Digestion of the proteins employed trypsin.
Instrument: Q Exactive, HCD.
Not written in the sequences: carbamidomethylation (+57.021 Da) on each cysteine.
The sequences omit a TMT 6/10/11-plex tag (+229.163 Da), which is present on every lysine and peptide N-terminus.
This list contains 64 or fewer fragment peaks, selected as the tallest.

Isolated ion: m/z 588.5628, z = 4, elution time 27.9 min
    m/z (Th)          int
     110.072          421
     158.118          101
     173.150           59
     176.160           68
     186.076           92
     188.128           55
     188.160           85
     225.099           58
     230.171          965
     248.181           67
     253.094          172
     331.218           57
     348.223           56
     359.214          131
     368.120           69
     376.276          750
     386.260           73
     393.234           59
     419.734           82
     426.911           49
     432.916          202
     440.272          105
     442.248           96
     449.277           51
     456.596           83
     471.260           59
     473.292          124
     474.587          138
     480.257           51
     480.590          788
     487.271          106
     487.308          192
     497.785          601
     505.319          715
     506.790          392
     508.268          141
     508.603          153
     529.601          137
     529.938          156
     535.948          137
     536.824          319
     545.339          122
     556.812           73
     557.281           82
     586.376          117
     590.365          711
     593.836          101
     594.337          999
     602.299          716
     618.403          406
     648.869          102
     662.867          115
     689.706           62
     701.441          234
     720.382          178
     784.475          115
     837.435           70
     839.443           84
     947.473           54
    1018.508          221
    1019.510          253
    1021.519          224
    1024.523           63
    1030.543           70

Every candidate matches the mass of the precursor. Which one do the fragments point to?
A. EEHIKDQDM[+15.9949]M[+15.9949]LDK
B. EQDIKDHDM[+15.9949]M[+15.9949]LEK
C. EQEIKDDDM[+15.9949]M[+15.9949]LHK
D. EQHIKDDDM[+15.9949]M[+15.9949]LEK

Answer: B, EQDIKDHDM[+15.9949]M[+15.9949]LEK. Matched fragment ions of the b and y series: 2 for A, 13 for B, 3 for C and 10 for D.

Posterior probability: 99%
Peak labels:
immonium H: 110.072
internal-DH-CO: 225.099
whole tag: 230.171
internal-DH: 253.094
a1: 331.218
b1: 359.214
internal-DHD: 368.120
y1: 376.276
b7+++: 442.248
internal-KD: 473.292
b8+++: 480.590
b2: 487.271
y2-H2O: 487.308
y2: 505.319
b9+++: 529.601
b9+++ isotope: 529.938
b5++: 536.824
internal-DIK: 586.376
b6++: 594.337
b3: 602.299
y3: 618.403
b7++: 662.867
y4-CH4SO: 701.441
b8++: 720.382